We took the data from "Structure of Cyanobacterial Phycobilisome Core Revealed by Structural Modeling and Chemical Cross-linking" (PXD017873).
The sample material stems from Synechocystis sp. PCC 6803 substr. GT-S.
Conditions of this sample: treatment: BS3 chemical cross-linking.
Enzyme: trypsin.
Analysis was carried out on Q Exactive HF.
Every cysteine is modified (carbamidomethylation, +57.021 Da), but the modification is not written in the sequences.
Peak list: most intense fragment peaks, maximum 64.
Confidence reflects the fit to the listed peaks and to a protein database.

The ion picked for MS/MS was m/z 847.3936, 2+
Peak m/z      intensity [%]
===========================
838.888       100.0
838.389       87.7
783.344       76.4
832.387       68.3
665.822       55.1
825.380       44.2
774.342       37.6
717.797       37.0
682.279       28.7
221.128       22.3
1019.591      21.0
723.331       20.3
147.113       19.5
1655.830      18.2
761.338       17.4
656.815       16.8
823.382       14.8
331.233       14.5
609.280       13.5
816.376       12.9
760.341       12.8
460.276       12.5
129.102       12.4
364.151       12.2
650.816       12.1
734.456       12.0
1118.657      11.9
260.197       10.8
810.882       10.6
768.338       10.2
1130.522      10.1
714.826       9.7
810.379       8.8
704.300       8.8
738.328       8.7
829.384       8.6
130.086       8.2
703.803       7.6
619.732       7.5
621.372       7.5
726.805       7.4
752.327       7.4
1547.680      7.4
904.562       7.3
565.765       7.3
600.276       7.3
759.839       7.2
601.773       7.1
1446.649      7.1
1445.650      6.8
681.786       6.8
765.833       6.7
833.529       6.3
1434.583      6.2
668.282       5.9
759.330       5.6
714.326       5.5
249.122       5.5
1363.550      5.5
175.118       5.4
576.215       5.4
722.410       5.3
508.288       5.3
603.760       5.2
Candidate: no confident match
Observed mass: 1692.773 Da